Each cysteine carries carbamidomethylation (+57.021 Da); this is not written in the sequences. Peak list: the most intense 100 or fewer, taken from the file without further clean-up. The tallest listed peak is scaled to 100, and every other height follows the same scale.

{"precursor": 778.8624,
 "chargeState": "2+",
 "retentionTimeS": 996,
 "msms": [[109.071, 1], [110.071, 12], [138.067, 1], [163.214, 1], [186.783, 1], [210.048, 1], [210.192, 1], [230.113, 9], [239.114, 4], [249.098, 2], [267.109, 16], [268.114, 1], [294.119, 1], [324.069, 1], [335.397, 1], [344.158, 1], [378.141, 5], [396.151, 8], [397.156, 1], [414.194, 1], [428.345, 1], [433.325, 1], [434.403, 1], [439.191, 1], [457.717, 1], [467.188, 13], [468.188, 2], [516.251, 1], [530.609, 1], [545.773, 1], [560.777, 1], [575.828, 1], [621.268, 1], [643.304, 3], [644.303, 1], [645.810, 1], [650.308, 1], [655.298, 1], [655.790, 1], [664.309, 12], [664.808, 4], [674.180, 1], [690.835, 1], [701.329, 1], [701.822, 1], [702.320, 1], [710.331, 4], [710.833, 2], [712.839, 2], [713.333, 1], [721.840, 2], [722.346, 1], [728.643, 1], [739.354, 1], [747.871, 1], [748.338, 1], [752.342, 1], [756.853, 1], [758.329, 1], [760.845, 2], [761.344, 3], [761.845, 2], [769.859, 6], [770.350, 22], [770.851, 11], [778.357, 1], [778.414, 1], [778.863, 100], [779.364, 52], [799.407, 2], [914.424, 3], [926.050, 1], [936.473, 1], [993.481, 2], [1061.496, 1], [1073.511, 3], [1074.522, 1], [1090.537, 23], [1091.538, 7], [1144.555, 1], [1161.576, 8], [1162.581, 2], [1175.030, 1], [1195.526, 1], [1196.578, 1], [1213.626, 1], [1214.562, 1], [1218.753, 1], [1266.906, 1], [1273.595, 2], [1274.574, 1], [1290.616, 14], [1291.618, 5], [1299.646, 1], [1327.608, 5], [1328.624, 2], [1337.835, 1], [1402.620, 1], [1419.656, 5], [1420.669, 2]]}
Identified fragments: y2 (230.113), y3 (344.158), y6 (643.304), y7 (799.407), y8 (936.473), y9 (993.481), y10 (1090.537), y10++ (545.773), y11 (1161.576), y12 (1290.616), y12++ (645.810), y13 (1419.656), y13++ (710.331), b2 (267.109), b3 (396.151), b4 (467.188), b6 (621.268), b7 (758.329), b8 (914.424), b8++ (457.717), b12 (1327.608), b12++ (664.309), b13++ (712.839), y10-NH3 (1073.511), y11-NH3 (1144.555), y12-NH3 (1273.595), y13-NH3 (1402.620), y13-H2O++ (701.329), y13-NH3++ (701.822), b2-H2O (249.098), b3-H2O (378.141), b12-H2O++ (655.298), b12-NH3++ (655.790), a2 (239.114), a4 (439.191), precursor-H2O++ (769.859), precursor-NH3++ (770.350), precursor++ (778.863), immonium H (110.071), b2 isotope (268.114), b3 isotope (397.156), b4 isotope (468.188), y6 isotope (644.303), b12++ isotope (664.808), y13-NH3++ isotope (702.320), y13++ isotope (710.833), precursor-NH3++ isotope (770.851), precursor++ isotope (779.364), y10-NH3 isotope (1074.522), y10 isotope (1091.538), y11 isotope (1162.581), y12 isotope (1291.618), y13 isotope (1420.669)
Plausible peptides:
#1 HEEAPGHRPTTNPN [0.99]
Modified residues: none | Monoisotopic mass: 1555.7128 Da | Precursor error: -1.6 ppm | Bonds covered: 11 of 13 | Species: Homo sapiens | Neutral mass: 1555.710 Da | Residues the ladder does not order: P9-T11

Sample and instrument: Material from Homo sapiens was analysed. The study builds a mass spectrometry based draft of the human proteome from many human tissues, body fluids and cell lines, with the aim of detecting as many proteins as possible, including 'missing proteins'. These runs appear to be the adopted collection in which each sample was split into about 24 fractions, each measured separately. Fragmentation was carried out by HCD.